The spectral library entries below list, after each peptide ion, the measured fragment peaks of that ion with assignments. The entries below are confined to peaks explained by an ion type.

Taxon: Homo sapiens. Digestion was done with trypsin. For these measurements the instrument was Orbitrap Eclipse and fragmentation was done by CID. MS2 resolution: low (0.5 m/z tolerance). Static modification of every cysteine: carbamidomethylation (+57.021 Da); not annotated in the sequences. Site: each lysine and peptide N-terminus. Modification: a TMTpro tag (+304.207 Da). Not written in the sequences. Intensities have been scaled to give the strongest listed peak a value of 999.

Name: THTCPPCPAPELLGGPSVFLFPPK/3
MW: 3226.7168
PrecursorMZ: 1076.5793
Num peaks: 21
451.4 84 y1
548.4 44 y2
645.5 454 y3
646.4 98 y3+i
792.5 164 y4
793.5 49 y4+i
804.4 72 b4
833.6 71 b12²⁺
889.8 50 b13²⁺
905.6 44 y5
947.2 103 b15²⁺
951.7 45 y15²⁺
1052.6 126 y6
1053.6 46 y6+i
1162.3 165 b19²⁺
1213.0 84 y20²⁺
1218.8 375 b20²⁺
1292.4 999 b21²⁺
1326.7 62 b9
1327.8 47 b9+i
1411.6 86 y23²⁺
Probability correct: 99%

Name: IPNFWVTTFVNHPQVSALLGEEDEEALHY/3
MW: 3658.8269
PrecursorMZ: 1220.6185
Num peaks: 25
418.3 264 b1
761.3 162 y6
776.4 169 b4
881.2 221 b12²⁺
993.7 164 b14²⁺
1043.2 289 b15²⁺
1061.6 154 b6
1122.4 220 b17²⁺
1160.6 843 b28³⁺
1179.0 368 b18²⁺
1191.6 277 y10
1264.0 133 b20²⁺
1304.6 127 y11
1328.5 183 b21²⁺
1392.9 154 b22²⁺
1417.8 142 y12
1450.5 256 b23²⁺
1510.0 145 b10
1575.7 187 y14
1579.6 164 b25²⁺
1615.1 392 b26²⁺
1622.1 999 y28²⁺
1671.7 843 b27²⁺
1899.9 354 y17
1900.9 257 y17+i
Probability correct: 99%